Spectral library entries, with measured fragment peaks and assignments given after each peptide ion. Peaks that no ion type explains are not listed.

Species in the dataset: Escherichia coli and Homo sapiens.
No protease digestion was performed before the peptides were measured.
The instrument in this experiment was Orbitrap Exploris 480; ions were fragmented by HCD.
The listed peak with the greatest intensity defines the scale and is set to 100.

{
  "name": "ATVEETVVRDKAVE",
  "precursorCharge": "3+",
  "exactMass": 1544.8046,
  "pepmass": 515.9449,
  "moz": [145.097,148.061,155.081,173.092,229.118,254.149,564.309,573.311,628.827,629.330,637.834,687.369,717.383,816.459,915.529,1016.577,1127.604,1145.616],
  "rel_int": [67.6,20.1,31.1,90.2,40.6,21.2,33.6,48.9,23.5,26.4,100.0,67.3,27.8,27.6,20.2,30.5,21.9,24.8],
  "ann": ["a2","y1","b2-H2O","b2","y2-H2O","b3-H2O","y10-H2O^2","y10^2","y11-H2O^2","y11-H2O^2+i","y11^2","y12^2","y6","y7","y8","y9","y10-H2O","y10"]
}
Estimated probability: 0.90

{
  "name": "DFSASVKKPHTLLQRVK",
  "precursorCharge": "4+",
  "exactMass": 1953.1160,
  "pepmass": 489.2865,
  "moz": [110.071,120.081,129.102,235.107,263.103,511.990,512.323,530.345,535.671,546.339,564.681,610.390,643.426,674.438,723.966,756.515,767.484,857.561,1091.668],
  "rel_int": [17.5,39.3,67.2,100.0,12.6,12.8,13.5,8.5,16.0,12.1,49.6,8.3,14.2,13.1,5.9,9.9,19.8,12.0,8.8],
  "ann": ["imm. H","imm. F","y1-H2O","a2","b2","y13^3","y13^3+i","y4","y14^3","y9^2","y15^3","y10^2","y5","y11^2","y12^2","y6","y13^2","y7","y9"]
}
Estimated probability: 0.99

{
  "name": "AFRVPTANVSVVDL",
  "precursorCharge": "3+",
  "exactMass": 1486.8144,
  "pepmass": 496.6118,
  "moz": [120.081,132.102,159.113,169.097,187.108,191.118,215.102,229.118,247.129,372.213,375.213,420.230,420.723,429.235,474.282,478.770,513.280,522.283,654.368,672.385,743.421,857.463,928.537,956.531,1025.553,1043.563,1114.632,1142.633],
  "rel_int": [56.8,100.0,19.1,11.3,40.5,8.0,18.7,25.0,95.1,7.9,9.9,7.7,15.1,36.9,20.9,26.9,47.2,23.3,10.1,22.6,38.1,88.1,19.4,17.9,93.0,41.7,19.8,26.6],
  "ann": ["imm. F","y1","internal-VS-CO","internal-VS-H2O","internal-VS","a2","internal-VD","y2-H2O","y2","b7^2","b3","b8-H2O^2","b8-NH3^2","b8^2","b4","b9^2","b10-H2O^2","b10^2","b6-H2O","b6","b7","b8","a9","b9","b10-H2O","b10","a11","b11"]
}
Estimated probability: 0.99